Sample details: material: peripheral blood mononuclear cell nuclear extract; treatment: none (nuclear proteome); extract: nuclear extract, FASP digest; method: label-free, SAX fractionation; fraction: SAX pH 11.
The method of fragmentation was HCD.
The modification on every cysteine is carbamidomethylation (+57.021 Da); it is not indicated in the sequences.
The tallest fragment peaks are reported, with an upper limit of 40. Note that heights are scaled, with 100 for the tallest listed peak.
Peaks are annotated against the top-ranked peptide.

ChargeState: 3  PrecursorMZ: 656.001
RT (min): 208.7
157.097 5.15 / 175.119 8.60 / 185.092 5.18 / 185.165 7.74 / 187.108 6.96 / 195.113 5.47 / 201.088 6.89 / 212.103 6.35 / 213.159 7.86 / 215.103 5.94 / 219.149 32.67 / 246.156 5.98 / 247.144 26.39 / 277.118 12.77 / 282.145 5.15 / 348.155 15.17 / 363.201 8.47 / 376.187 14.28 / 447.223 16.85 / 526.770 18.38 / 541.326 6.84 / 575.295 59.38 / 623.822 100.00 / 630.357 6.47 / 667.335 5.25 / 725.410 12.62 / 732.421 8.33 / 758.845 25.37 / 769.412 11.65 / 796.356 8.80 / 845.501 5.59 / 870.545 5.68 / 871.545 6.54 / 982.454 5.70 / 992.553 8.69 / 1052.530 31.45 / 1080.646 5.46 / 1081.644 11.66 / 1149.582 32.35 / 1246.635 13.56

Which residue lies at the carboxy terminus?
That is arginine (R).

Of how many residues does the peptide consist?
Number of residues: 18.

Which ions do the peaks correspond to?
175.119	y1
769.412	y6
1052.530	y9
526.770	y9(2+)
1149.582	y10
575.295	y10(2+)
1246.635	y11
623.822	y11(2+)
667.335	y12(2+)
247.144	b2
376.187	b3
447.223	b4
219.149	a2
157.097	int(SP-CO)
185.092	int(SP)
187.108	int(VS)
195.113	int(PP)
201.088	int(EA)
277.118	int(FE)
282.145	int(SPP)
348.155	int(FEA)
363.201	int(PPPA)

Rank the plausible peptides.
{"VFEAVSSPPPADLCHALR": "high"}

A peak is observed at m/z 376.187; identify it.
The peak at m/z 376.187 belongs to b3, i.e. the first 3 residues (VFE), charge 1+.

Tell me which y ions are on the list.
y1, y6, y9, y10, y11 and y12.